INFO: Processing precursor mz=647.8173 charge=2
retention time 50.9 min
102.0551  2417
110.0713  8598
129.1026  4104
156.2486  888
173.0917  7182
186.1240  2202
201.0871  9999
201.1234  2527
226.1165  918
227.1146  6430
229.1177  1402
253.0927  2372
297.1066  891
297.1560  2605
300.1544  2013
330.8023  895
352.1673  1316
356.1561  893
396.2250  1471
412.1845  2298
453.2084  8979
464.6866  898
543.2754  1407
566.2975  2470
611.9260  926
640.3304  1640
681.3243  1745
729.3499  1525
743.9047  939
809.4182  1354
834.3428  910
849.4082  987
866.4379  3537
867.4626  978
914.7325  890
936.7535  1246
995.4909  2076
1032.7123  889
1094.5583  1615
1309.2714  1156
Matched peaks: 102.0551: E immonium | 110.0713: H immonium | 173.0917: a(2) | 186.1240: int(GK) | 201.0871: b(2) | 201.1234: int(EV-CO) | 227.1146: y(2) | 229.1177: int(EV) | 300.1544: b(3) | 356.1561: y(3) | 453.2084: y(4) | 566.2975: y(5) | 681.3243: y(6) | 729.3499: b(7) | 809.4182: y(7) | 849.4082: y(8)-NH3 | 866.4379: y(8) | 995.4909: y(9) | 1094.5583: y(10)
Assignment: AEVEGKDLPEHA
Est. probability: 0.99
Mods: none
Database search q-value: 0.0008
Protein: Heterogeneous nuclear ribonucleoprotein U (HNRNPU, Q00839)
Protein positions: 621-632
Measured neutral mass: 1293.620 Da
Order not fixed by the main ion series: A1-E2, H11-A12

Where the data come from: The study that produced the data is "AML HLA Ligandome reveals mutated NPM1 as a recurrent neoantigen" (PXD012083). Sampled organism(s): Homo sapiens. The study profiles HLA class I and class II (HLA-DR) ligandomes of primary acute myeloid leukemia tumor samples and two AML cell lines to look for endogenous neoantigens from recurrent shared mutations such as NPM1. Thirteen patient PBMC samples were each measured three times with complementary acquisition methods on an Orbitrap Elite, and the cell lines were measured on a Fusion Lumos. Experimental condition: material: peripheral blood mononuclear cells; clinical group: acute myeloid leukemia; extract: HLA-bound peptides (immunoprecipitation). No protease was added before measurement. How were the ions fragmented? By HCD.